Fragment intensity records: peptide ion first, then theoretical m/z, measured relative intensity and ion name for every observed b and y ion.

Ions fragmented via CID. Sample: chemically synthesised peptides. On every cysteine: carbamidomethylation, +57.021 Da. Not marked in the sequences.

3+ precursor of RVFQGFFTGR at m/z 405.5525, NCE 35
175.12   3 <y1>; 232.14   11 <y2>; 240.63   15 <y4++>; 256.18   2 <b2>; 266.16   15 <b4++>;
294.67   16 <b5++>; 314.17   15 <y5++>; 333.19   28 <y3>; 342.68   6 <y6++>; 368.20   36 <b6++>;
441.73   22 <b7++>; 480.26   100 <y4>; 492.26   6 <b8++>; 531.30   8 <b4>; 588.33   45 <b5>;
627.32   5 <y5>; 684.35   7 <y6>; 735.39   11 <b6>

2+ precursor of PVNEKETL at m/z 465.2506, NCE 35
197.13   26 <b2>; 233.15   10 <y2>; 311.17   7 <b3>; 349.18   2 <b6++>; 362.19   2 <y3>;
399.70   43 <b7++>; 416.72   2 <y7++>; 440.21   8 <b4>; 490.29   7 <y4>; 568.31   6 <b5>;
619.33   9 <y5>; 697.35   11 <b6>; 733.37   100 <y6>; 798.40   9 <b7>; 832.44   12 <y7>

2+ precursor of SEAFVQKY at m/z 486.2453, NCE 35
182.08   88 <y1>; 217.08   50 <b2>; 288.12   25 <b3>; 310.18   44 <y2>; 378.21   12 <y6++>;
395.71   25 <b7++>; 435.19   19 <b4>; 438.23   25 <y3>; 442.73   12 <y7++>; 534.26   19 <b5>;
537.30   31 <y4>; 662.31   31 <b6>; 684.37   38 <y5>; 755.41   100 <y6>; 790.41   50 <b7>

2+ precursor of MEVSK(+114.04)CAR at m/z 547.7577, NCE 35
175.12   6 <y1>; 246.16   6 <y2>; 261.09   63 <b2>; 324.67   4 <y4++>; 360.16   32 <b3>;
368.18   12 <y5++>; 406.19   36 <y3>; 417.72   84 <y6++>; 447.19   8 <b4>; 460.70   2 <b7++>;
482.24   9 <y7++>; 648.32   26 <y4>; 689.33   10 <b5>; 735.36   100 <y5>; 834.43   85 <y6>;
849.36   4 <b6>; 920.40   13 <b7>; 963.47   12 <y7>